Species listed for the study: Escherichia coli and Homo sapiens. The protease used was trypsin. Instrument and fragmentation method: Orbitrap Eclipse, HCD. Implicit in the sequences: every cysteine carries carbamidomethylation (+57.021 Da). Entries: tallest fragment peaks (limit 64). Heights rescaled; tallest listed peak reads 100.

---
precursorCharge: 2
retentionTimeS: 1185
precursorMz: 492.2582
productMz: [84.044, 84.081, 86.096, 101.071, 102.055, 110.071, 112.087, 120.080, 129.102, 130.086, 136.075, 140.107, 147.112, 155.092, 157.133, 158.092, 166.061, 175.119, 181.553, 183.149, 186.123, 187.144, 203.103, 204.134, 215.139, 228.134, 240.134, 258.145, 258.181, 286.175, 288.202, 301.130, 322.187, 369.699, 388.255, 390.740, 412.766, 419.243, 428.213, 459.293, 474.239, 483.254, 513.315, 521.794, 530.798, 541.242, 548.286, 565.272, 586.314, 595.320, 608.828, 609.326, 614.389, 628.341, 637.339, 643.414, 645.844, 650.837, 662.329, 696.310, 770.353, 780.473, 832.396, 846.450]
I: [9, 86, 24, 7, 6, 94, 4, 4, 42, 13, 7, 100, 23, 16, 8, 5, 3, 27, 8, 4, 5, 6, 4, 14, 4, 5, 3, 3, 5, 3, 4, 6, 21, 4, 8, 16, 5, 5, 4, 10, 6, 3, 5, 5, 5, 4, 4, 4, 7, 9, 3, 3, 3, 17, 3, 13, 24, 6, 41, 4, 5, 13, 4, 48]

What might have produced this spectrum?
1. HK[Propionyl]NEMLR - 0.90

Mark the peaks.
m/z 175.119: y1
m/z 288.202: y2
m/z 419.243: y3
m/z 548.286: y4
m/z 662.329: y5
m/z 846.450: y6
m/z 322.187: b2
m/z 565.272: b4
m/z 696.310: b5
m/z 158.092: y1-NH3
m/z 483.254: precursor-H2O++
m/z 428.213: internal-K[Propionyl]NE
m/z 84.044: immonium E-H2O
m/z 86.096: immonium L/I
m/z 102.055: immonium E
m/z 110.071: immonium H
m/z 112.087: immonium R-NH3

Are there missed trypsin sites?
Missed sites: 0.

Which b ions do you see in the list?
b2, b4 and b5.

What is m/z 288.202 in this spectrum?
The peak at m/z 288.202 is the ion y2, which here means the last 2 residues (LR), charge 1+.